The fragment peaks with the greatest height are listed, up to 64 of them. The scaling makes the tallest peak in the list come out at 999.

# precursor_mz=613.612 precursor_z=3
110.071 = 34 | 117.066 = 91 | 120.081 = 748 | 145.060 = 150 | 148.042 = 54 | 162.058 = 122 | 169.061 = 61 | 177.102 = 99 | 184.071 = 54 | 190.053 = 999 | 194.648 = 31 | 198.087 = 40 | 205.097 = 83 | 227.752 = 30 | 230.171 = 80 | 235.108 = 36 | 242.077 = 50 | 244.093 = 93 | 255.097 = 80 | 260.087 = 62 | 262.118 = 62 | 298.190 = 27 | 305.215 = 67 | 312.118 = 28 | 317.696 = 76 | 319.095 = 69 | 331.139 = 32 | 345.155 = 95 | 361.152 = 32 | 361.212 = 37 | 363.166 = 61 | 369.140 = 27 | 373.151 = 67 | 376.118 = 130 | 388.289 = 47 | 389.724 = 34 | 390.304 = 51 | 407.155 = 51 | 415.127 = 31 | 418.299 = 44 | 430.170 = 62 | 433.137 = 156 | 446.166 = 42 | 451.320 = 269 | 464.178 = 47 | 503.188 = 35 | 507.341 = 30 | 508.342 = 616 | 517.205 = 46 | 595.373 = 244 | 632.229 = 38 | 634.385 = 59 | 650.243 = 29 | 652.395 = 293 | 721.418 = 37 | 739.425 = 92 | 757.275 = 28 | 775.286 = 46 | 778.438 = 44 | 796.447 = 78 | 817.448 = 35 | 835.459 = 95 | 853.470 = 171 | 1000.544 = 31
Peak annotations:
y1 451.320
y2 508.342
y3 595.373
y3²⁺ 298.190
y4 652.395
y5 739.425
y6 796.447
y7 853.470
y8 1000.544
b1 190.053
b2 319.095
b3 376.118
b4 433.137
y4-H2O 634.385
y4-H2O²⁺ 317.696
y5-H2O 721.418
y5-H2O²⁺ 361.212
y6-H2O 778.438
y6-H2O²⁺ 389.724
y7-H2O 835.459
b2-CH4SO 255.097
b3-CH4SO 312.118
b4-CH4SO 369.140
b4-H2O 415.127
b8-CH4SO 775.286
a1 162.058
int GS-CO 117.066
int GS 145.060
int GF-CO 177.102
int GF 205.097
int GSD-H2O 242.077
int EGG 244.093
int GSD 260.087
int GGF 262.118
int FGSD 407.155
immonium F 120.081
intact tag 305.215
Sequence: (+42.01)-M(+15.99)EGGFGSDFGGSGSGK(+304.21)
Estimated probability: 0.99
Runners-up: none in contention
Formula: C71[13C]7H116N18[15N]2O29S; Explained intensity: 81%; Backbone bonds with an ion: 12 of 15; Protein match: Mitochondrial import inner membrane translocase subunit Tim13 (TIMM13, Q9Y5L4); Measured neutral mass: 1837.814 Da; Order taken from the database: F5-D8

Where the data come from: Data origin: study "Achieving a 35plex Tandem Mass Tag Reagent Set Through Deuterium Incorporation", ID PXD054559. organism=Homo sapiens. Digestion protease: trypsin. Spectra were acquired by HCD fragmentation.